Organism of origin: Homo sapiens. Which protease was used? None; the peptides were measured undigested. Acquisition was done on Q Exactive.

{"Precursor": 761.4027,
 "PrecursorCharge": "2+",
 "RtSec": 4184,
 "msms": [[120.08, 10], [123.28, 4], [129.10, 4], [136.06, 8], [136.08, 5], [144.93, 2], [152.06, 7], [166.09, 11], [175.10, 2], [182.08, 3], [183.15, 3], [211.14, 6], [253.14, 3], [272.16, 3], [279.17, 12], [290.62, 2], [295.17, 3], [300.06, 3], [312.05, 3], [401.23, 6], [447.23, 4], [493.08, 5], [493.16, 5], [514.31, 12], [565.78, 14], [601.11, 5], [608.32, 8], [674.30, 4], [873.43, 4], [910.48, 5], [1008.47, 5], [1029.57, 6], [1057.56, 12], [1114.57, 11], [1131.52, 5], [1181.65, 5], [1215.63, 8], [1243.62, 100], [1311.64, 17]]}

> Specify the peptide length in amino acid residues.
The peptide has 14 residues.

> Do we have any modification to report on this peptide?
No reportable modification.

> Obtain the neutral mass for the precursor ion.
Evaluating 2 × (m/z − 1.00728) gives 1520.791 Da.

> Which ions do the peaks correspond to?
y1 +F	166.09
y2 +L	279.17
y10	1008.47
y12 +FR	1311.64
b2 +LP	211.14
b4 +FR	514.31
b9	910.48
b10 +F	1057.56
b11 +G	1114.57
b12 +E	1243.62
y4-H2O	447.23
a2	183.15
a10	1029.57
a12	1215.63
internal-PFR	401.23

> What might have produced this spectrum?
  LPFRPGQGGFGELF (0.99)

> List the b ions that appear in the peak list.
b2, b4, b9, b10, b11 and b12.

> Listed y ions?
y1, y2, y10 and y12.

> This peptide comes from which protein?
Sorting and assembly machinery component 50 homolog (SAMM50, Q9Y512), residues 378 to 391.

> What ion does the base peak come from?
Identity of m/z 1243.62: b12 - the first 12 residues (LPFRPGQGGFGE), charge 1+.